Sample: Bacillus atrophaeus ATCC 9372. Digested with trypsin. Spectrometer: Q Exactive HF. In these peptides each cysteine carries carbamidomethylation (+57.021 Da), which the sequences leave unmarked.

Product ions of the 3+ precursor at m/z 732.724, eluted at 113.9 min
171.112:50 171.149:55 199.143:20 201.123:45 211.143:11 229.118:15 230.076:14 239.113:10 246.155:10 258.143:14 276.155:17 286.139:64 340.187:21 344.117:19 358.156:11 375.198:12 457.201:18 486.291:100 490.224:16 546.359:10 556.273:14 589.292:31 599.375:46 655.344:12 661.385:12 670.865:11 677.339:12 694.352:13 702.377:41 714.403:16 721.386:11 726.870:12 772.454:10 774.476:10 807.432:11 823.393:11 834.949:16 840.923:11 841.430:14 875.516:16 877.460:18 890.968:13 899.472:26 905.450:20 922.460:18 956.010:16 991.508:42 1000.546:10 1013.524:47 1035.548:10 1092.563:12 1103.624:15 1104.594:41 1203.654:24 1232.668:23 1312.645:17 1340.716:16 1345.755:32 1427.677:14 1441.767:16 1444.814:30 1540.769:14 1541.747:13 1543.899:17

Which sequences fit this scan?
GIDIENITHVINYDLPLEK
Estimated confidence: 99%

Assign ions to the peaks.
y2 (276.155), y4 (486.291), y5 (599.375), y6 (714.403), y7 (877.460), y8 (991.508), y9 (1104.594), y10 (1203.654), y11 (1340.716), y11++ (670.865), y12 (1441.767), y12++ (721.386), y14++ (834.949), y15++ (899.472), y16++ (956.010), y17++ (1013.524), b2 (171.112), b3 (286.139), b10 (1092.563), y15-NH3++ (890.968), a3 (258.143), int ID-CO (201.123), int LP (211.143), int ID (229.118), int TH (239.113), int PLE (340.187)
Likely also present: VVDNNIVVLEDLTLDAVKTK [z=3] - b2 (199.143), y5 (546.359), b6 (655.344), y6 (661.385), y8 (875.516), y10 (1103.624), y11 (1232.668), y12 (1345.755), y13 (1444.814), y14 (1543.899)